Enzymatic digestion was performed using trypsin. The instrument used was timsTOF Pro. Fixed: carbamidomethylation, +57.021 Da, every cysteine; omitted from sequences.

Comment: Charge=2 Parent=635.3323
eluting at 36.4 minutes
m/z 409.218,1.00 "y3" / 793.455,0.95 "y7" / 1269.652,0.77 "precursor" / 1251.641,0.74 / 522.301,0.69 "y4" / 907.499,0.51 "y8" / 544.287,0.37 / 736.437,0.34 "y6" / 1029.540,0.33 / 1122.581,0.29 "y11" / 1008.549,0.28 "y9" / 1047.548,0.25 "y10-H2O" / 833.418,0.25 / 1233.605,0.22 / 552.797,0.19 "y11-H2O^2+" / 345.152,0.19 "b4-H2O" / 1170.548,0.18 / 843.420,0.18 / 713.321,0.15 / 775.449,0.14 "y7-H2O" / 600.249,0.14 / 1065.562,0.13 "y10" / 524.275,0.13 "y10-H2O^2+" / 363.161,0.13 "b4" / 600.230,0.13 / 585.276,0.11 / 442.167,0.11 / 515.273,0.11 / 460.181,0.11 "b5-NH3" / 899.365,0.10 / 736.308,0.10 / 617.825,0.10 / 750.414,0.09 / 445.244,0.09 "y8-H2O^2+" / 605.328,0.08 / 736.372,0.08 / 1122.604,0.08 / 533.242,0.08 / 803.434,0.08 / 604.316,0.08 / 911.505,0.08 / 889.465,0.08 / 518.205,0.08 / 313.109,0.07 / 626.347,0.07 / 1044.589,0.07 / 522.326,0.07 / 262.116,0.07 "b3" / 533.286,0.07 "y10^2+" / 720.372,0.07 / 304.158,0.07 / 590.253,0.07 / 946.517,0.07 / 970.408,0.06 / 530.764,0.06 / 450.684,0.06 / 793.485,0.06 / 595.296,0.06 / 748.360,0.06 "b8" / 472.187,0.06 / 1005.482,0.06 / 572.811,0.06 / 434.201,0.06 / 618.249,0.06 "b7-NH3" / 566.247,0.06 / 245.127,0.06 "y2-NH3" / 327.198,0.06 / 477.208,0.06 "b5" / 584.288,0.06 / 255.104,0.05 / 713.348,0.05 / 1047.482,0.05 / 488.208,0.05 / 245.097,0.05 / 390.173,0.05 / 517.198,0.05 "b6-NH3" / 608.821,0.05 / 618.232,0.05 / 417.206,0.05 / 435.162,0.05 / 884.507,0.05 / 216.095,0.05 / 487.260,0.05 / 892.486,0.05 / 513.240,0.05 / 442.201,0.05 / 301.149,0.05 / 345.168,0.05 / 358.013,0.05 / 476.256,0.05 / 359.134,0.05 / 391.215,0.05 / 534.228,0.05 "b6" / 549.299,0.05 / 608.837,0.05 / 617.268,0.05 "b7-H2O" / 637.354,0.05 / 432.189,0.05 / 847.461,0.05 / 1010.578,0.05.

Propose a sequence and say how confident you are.
FGGTNGTLIFSR, probability 0.99

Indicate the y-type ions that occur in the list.
y3, y4, y6, y7, y8, y9, y10 and y11.

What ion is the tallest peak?
The m/z 409.218 peak is y3, meaning the last 3 residues (FSR), charge 1+.